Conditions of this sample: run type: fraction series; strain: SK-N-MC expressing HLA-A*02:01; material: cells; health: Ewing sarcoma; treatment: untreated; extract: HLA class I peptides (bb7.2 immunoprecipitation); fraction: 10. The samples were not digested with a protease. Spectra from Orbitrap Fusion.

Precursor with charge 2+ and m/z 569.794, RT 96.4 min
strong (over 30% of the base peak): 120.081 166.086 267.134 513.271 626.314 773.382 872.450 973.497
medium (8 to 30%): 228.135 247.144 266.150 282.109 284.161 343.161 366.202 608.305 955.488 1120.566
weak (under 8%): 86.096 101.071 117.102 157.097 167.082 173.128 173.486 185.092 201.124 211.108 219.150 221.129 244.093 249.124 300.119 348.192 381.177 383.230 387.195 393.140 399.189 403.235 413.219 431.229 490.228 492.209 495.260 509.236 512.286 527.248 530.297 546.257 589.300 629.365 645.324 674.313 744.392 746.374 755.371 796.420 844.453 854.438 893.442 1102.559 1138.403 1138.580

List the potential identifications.
VQDPSVFVTF
Posterior probability: 99%

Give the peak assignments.
101.07 (immonium Q), 120.08 (immonium F), 157.10 (internal PS-CO), 166.09 (y1), 167.08 (internal PS-H2O), 173.13 (internal VT-CO), 185.09 (internal PS), 201.12 (internal VT), 211.11 (b2-NH3), 219.15 (internal VF-CO), 228.14 (b2), 244.09 (internal QD), 247.14 (internal VF), 249.12 (y2-H2O), 266.15 (internal PSV-H2O), 267.13 (y2), 282.11 (internal DPS-H2O), 284.16 (internal PSV), 300.12 (internal DPS), 343.16 (b3), 348.19 (y3-H2O), 366.20 (y3), 399.19 (internal DPSV), 431.23 (internal PSVF), 495.26 (y4-H2O), 509.24 (b5-H2O), 513.27 (y4), 527.25 (b5), 530.30 (internal PSVFV), 608.31 (b6-H2O), 626.31 (b6), 755.37 (b7-H2O), 773.38 (b7), 796.42 (y7), 844.45 (a8), 854.44 (b8-H2O), 872.45 (b8), 893.44 (y8-H2O), 955.49 (b9-H2O), 973.50 (b9), 1138.58 (precursor)

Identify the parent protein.
Isoleucine--tRNA ligase, cytoplasmic (IARS1, P41252), residues 201 to 210.

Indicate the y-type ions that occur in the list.
y1, y2, y3, y4 and y7.

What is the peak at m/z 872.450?
m/z 872.450 is identified as b8, representing the first 8 residues (VQDPSVFV), charge 1+.

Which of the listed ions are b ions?
b2, b3, b5, b6, b7, b8 and b9.